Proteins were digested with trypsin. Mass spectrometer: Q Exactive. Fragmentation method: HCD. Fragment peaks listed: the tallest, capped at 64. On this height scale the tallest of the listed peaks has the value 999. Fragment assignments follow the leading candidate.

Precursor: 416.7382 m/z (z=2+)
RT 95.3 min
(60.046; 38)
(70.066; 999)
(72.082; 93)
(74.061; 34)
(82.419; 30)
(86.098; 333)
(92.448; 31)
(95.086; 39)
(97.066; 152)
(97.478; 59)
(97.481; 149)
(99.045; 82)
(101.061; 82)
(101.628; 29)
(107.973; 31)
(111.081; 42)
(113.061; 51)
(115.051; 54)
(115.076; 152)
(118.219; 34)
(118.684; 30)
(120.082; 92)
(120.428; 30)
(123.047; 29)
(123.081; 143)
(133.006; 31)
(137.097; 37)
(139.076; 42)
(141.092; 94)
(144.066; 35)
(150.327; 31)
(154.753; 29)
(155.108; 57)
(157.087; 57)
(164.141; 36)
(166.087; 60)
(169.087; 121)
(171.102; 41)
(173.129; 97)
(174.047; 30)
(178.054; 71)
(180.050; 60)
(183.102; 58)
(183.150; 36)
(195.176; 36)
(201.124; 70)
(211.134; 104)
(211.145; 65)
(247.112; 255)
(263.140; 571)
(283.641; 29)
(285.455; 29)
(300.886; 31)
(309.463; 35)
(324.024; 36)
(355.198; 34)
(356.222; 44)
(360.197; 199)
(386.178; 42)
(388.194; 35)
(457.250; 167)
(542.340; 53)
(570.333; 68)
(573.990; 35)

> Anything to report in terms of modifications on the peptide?
Yes (oxidation on M2).

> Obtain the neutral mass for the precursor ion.
Multiplying (m/z − 1.00728) by 2 gives a neutral mass of 831.462 Da.

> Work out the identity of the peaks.
166.087 → y1 +F
263.140 → y2 +P
247.112 → b2 +VM(+15.99)
360.197 → b3 +I
457.250 → b4 +P
570.333 → b5 +L
542.340 → a5
183.150 → internal IP-28
211.145 → internal IP
70.066 → P immonium
72.082 → V immonium
86.098 → L/I immonium
120.082 → F immonium

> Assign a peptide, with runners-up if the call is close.
  VM(+15.99)IPLPF, 95%